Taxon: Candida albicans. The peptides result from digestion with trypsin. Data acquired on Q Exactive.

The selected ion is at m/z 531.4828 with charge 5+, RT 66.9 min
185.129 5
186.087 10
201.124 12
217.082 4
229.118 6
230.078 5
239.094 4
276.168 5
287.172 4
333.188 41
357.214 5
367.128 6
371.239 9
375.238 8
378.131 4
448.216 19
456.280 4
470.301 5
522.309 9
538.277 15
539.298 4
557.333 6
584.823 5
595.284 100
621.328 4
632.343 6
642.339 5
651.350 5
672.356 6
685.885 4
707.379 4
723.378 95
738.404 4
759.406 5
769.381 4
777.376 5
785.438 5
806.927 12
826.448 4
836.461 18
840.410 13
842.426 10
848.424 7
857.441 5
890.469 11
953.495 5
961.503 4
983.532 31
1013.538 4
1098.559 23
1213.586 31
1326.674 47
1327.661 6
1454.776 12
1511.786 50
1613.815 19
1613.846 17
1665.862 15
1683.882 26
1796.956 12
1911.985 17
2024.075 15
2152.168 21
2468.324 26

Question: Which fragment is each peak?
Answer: 333.188 y_3 +TGR, 448.216 y_4 +D, 595.284 y_5 +F, 723.378 y_6 +K, 836.461 y_7 +I, 983.532 y_8 +F, 1098.559 y_9 +D, 1213.586 y_10 +D, 1326.674 y_11 +I, 1454.776 y_12 +K, 1511.786 y_13 +G, 806.927 y_14++ +T, 1683.882 y_15 +A, 1796.956 y_16 +L, 1911.985 y_17 +D, 2468.324 y_22, 186.087 b_2 +AN, 857.441 b_8, 1665.862 y_15-H2O, 890.469 y_16-NH3++, 840.410 b_8-NH3, 953.495 b_9-NH3, 185.129 internal LA, 201.124 internal TV, 217.082 internal DT, 229.118 internal ID, 230.078 internal ND, 287.172 internal TGK, 357.214 internal KID, 378.131 internal DDF, 456.280 internal VKID, 470.301 internal KIDL

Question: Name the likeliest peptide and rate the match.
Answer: ANDTVKIDLATGKIDDFIKFDTGR
Confidence: almost certain
Alternatives: nothing close